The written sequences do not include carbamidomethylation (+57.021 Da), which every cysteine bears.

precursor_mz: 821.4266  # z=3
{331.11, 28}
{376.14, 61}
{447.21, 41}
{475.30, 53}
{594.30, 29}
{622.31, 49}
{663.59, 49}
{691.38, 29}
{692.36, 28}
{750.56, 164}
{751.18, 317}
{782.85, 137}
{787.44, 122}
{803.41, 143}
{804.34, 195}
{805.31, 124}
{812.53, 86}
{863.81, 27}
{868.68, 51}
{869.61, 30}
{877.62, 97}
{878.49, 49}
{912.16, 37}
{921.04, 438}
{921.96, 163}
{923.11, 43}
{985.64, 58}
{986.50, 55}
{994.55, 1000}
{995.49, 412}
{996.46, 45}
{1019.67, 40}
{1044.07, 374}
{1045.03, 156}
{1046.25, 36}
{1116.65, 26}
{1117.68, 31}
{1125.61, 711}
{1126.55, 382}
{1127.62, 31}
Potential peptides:
1. LVYVFSQDFTVFGGSLSGAHAQK(+4) | 0.60
Observed mass: 2461.258 Da
Matched peaks: 877.62 y17++ | 921.04 y18++ | 994.55 y19++ | 1044.07 y20++ | 1125.61 y21++ | 751.18 y21+++ | 376.14 b3+ | 475.30 b4+ | 622.31 b5+ | 804.34 y16-H2O++ | 985.64 y19-H2O++ | 1116.65 y21-H2O++ | 691.38 b6-H2O+ | 447.21 a4+ | 594.30 a5+

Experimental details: Sampled organism(s): Homo sapiens. Recorded for this sample: strain: 293T; material: cell lysate; extract: streptavidin affinity purification. Enzyme used for proteolysis: trypsin. The instrument used was LTQ Orbitrap Velos. MS2 resolution: low (0.5 m/z tolerance).